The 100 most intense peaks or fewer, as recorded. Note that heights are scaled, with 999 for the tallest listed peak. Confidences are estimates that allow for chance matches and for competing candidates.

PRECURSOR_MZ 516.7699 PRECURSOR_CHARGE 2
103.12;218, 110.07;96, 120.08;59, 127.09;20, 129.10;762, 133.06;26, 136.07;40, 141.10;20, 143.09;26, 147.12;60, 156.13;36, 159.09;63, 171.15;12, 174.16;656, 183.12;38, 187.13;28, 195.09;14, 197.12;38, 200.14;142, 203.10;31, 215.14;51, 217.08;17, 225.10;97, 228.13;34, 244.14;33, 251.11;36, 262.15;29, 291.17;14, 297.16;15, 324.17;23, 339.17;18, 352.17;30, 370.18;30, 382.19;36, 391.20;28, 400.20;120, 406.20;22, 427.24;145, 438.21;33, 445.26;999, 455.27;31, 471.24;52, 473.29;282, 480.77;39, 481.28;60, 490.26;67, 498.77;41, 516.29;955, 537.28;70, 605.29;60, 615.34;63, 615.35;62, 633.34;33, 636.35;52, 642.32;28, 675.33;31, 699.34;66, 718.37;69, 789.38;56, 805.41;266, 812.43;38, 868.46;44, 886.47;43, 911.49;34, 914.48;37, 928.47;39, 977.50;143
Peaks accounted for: 805.41 y7; 200.14 a2; 718.37 y6; 490.26 y4; 605.29 y5; 228.13 b2; 391.20 y3; 297.16 b3-H2O
Potential peptides:
- NLSLDVSER (85%)
Elemental formula: C42H73N13O17
Intensity explained: 10%
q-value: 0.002
Stretches of unproven order: N1-L2, S7-R9

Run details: Proteolysis was carried out with trypsin.